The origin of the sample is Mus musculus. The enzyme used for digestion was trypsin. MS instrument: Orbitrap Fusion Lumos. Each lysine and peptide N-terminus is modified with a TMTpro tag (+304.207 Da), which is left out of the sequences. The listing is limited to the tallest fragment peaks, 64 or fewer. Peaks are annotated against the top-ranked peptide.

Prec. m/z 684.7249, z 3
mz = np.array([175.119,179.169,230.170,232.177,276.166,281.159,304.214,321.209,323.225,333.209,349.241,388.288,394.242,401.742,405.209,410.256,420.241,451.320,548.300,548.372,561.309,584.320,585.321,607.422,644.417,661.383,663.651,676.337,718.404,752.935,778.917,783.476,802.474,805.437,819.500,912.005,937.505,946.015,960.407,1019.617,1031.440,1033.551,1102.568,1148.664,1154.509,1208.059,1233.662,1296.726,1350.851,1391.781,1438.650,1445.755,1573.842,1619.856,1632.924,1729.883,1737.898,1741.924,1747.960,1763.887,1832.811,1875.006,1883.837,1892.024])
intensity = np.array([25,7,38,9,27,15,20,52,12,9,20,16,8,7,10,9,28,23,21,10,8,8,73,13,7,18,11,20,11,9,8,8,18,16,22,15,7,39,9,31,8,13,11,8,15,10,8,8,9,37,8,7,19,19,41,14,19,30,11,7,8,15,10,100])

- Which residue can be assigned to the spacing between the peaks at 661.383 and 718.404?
  For a gap of 57.021, the match is glycine (G), with residue mass 57.021.

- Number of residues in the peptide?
  The peptide is 14 residues long.

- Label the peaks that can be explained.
  451.320  y1
607.422  y2
304.214  y2^2+
819.500  y4
410.256  y4^2+
1019.617  y6
1148.664  y7
1391.781  y10
752.935  y11^2+
1632.924  y13
420.241  b1
548.300  b3
661.383  b4
718.404  b5
805.437  b6
1033.551  b8
1233.662  b10
1445.755  b12
802.474  y4-NH3
401.742  y4-NH3^2+
1102.568  b9-H2O

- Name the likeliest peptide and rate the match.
  N(+0.98)GALGSVESLPDRK
ID confidence: almost certain